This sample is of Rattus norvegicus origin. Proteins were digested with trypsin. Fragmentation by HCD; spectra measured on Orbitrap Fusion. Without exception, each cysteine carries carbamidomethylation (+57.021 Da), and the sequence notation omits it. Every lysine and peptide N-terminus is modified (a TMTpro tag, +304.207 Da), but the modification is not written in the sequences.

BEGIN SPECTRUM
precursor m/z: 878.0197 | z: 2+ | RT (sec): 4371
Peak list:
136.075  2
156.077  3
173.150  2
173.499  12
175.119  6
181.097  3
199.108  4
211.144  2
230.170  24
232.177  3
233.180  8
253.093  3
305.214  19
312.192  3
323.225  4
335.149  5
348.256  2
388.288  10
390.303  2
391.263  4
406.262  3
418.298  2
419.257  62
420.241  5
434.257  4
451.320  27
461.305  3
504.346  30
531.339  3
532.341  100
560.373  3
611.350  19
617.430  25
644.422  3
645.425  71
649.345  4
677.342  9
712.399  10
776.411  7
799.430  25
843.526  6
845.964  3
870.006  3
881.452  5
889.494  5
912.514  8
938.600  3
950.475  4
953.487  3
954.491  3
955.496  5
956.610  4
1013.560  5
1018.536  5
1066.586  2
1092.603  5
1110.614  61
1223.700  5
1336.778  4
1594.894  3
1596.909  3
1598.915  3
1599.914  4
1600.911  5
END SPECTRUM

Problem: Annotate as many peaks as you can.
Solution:
y1	451.320
y2	611.350
y3	712.399
y4	799.430
y5	912.514
y6	1013.560
y7	1110.614
y8	1223.700
y9	1336.778
b1	419.257
b2	532.341
b3	645.425
b5	843.526
b6	956.610
y7-H2O	1092.603
b6-H2O	938.600
a1	391.263
a2	504.346
a3	617.430
PT-H2O internal	181.097
PT internal	199.108
IP internal	211.144
IPT internal	312.192
tag ion	305.214

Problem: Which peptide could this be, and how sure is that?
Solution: NLIPTISTCK
ID confidence: 99%